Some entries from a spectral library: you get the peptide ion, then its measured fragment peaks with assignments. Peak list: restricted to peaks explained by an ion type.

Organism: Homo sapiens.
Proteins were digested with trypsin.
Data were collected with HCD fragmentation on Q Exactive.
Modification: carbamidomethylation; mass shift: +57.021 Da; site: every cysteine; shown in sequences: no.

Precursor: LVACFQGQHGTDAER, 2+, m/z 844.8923
"110.0712","93" [H immonium] "120.0806","92" [F immonium] "133.0428","101" [C(cam) immonium] "175.1186","326" [y1] "185.1645","479" [a2] "213.1593","425" [b2] "232.0746","230" [int AC] "280.1103","67" [int CF-CO]
"284.1963","121" [b3] "308.1046","55" [int CF] "331.1415","57" [int VAC] "375.1976","483" [y3] "379.1403","72" [int ACF] "416.2307","53" [a4] "436.1621","68" [int CFQ] "444.2254","90" [b4]
"490.2240","103" [y4] "507.2000","54" [int ACFQ] "540.7419","68" [y10-H2O 2+] "541.2359","112" [y10-NH3 2+] "549.7454","70" [y10 2+] "591.2735","81" [y5] "623.2817","202" [y11 2+] "648.2919","554" [y6]
"694.7824","82" [y12-NH3 2+] "703.2974","322" [y12 2+] "719.3490","49" [b6] "730.2996","151" [y13-NH3 2+] "738.8146","741" [y13 2+] "785.3503","714" [y7] "788.3492","168" [y14 2+] "835.8915","160" [prec-H2O 2+]
"836.3794","187" [prec-NH3 2+] "896.3818","75" [y8-NH3] "913.4099","115" [y8] "952.4212","49" [y9-H2O] "953.4046","74" [y9-NH3] "970.4304","1000" [y9] "1013.4930","65" [a9] "1041.4877","94" [b9]
"1081.4626","260" [y10-NH3] "1098.4893","449" [y10] "1245.5565","476" [y11] "1314.5845","131" [b12] "1405.5873","298" [y12] "1459.5950","61" [y13-NH3] "1476.6248","434" [y13] "1514.6658","63" [b14]
Reliability: 99%

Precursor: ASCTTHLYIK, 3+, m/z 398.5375
"110.0714","324" [H immonium] "129.1020","734" [y1-H2O] "130.0860","880" [y1-NH3] "131.0813","804" [a2] "133.0428","274" [C(cam) immonium] "136.0753","349" [Y immonium] "147.1124","1000" [y1] "159.0761","364" [b2]
"211.1183","81" [int TH-CO] "220.0747","103" [int SC-CO] "234.0900","151" [int CT-CO] "239.1135","108" [int TH] "248.0692","298" [int SC] "249.1593","142" [int LY-CO] "251.1501","124" [int HL] "260.1964","360" [y2]
"262.0846","76" [int CT] "277.1538","151" [int LY] "337.2043","217" [y5 2+] "340.1606","162" [int TTH] "352.1966","193" [int THL] "387.7286","161" [y6 2+] "414.2127","111" [int HLY] "423.2589","424" [y3]
"438.2516","211" [y7 2+] "453.2440","199" [int TTHL] "500.1906","170" [int CTTH] "509.7552","112" [y8-NH3 2+] "515.2582","124" [int THLY] "518.2661","361" [y8 2+] "527.2958","89" [int HLYI] "536.3430","367" [y4]
"561.7820","230" [y9 2+] "673.4021","376" [y5] "774.4490","427" [y6] "875.4944","541" [y7]
Reliability: 99%

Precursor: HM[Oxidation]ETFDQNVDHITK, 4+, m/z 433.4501
"101.0712","46" [Q immonium] "102.0552","37" [E immonium] "110.0713","275" [H immonium] "120.0807","1000" [F immonium] "129.1020","253" [y1-H2O] "130.0860","95" [y1-NH3] "147.1124","137" [y1] "221.1029","183" [b2-CH4SO]
"230.1497","34" [y2-H2O] "235.1077","151" [int FD-CO] "244.0903","72" [int DQ] "248.1600","107" [y2] "249.0932","38" [b4-H2O 2+] "251.1505","44" [int HI] "253.0927","82" [int DH] "263.1017","55" [int FD]
"285.1010","188" [b2] "307.1677","41" [y5 2+] "350.1457","42" [b3-CH4SO] "352.1606","33" [int VDH] "361.2438","56" [y3] "366.1763","57" [int DHI] "414.1435","77" [b3] "466.2025","35" [int NVDH]
"468.7475","51" [y8-H2O 2+] "469.2398","84" [y8-NH3 2+] "497.1800","216" [b4-H2O] "498.3013","87" [y4] "515.1906","247" [b4] "535.2679","31" [y9 2+] "613.3290","152" [y5] "644.2484","30" [b5-H2O]
"662.2591","34" [b5] "712.3960","65" [y6] "826.4391","95" [y7]
Reliability: 99%

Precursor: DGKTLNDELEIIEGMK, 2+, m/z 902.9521
"129.1020","1000" [y1-H2O] "130.0861","82" [y1-NH3] "147.1125","175" [y1] "186.1234","163" [int GK] "187.1438","45" [int TL-CO] "215.1387","45" [int TL] "243.1332","39" [int EL] "278.1526","86" [y2]
"283.1396","282" [b3-H2O] "300.1549","47" [int IEG] "301.1501","195" [b3] "335.1741","364" [y3] "384.1869","176" [b4-H2O] "402.1975","364" [b4] "446.2052","96" [y4-H2O] "464.2166","378" [y4]
"472.2037","43" [int LNDE] "487.2019","40" [int DELE] "497.2704","142" [b5-H2O] "515.2814","176" [b5] "577.3004","357" [y5] "612.2975","40" [b6-NH3] "629.3237","68" [b6] "690.3837","219" [y6]
"744.3516","75" [b7] "816.9280","98" [y14 2+] "819.4255","221" [y7] "845.4397","90" [y15 2+] "873.3905","40" [b8] "893.9456","97" [prec-H2O 2+] "932.5107","200" [y8] "986.4760","42" [b9]
"1061.5521","227" [y9] "1097.5052","38" [b10-H2O] "1098.4929","39" [b10-NH3] "1115.5186","135" [b10] "1176.5784","316" [y10] "1228.6030","123" [b11] "1273.5951","60" [y11-NH3] "1290.6221","588" [y11]
"1341.6907","42" [b12] "1403.7061","396" [y12] "1486.7434","68" [y13-H2O] "1504.7534","411" [y13]
Reliability: 99%